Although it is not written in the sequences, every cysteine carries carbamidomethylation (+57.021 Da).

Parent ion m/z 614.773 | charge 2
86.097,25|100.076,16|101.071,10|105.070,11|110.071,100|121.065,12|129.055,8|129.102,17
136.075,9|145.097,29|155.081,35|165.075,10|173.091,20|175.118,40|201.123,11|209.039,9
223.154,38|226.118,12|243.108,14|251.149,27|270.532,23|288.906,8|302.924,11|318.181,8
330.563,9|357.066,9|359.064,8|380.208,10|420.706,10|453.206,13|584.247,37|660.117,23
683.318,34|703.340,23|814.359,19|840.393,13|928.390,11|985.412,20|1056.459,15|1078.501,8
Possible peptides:
- ATAGNMVMYDR (high, 99%)
Chemical formula: C50H81N15O17S2
Calculated monoisotopic mass: 1227.5376 Da
Explained intensity: 40%
Bond coverage: 8 of 10
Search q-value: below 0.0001
Protein match: Putative Proteasome, beta subunit (NITMOv2_0803, A0A0K2G8F0)
Protein's organism: Nitrospira moscoviensis
Annotation: 175.118 y1; 584.247 y4; 155.081 b2-H2O; 683.318 y5; 145.097 a2; 173.091 b2; 985.412 y8; 814.359 y6; 1056.459 y9; 243.108 AGN internal; 453.206 y3; 226.118 b3-H2O; 928.390 y7; 136.075 imm. Y

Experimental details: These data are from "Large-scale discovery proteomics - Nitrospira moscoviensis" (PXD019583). Source species: Nitrospira moscoviensis. Sample details: run type: fraction series; strain: M-1; genome: NZ_CP011801.1; material: cells; medium: NOB mineral salts medium with nitrite; setting: membrane bioreactor, steady state; extract: soluble protein fraction, high pH reversed-phase fractionated; fraction: high pH fraction 8. The digesting enzyme was trypsin. The instrument in this experiment was Q Exactive.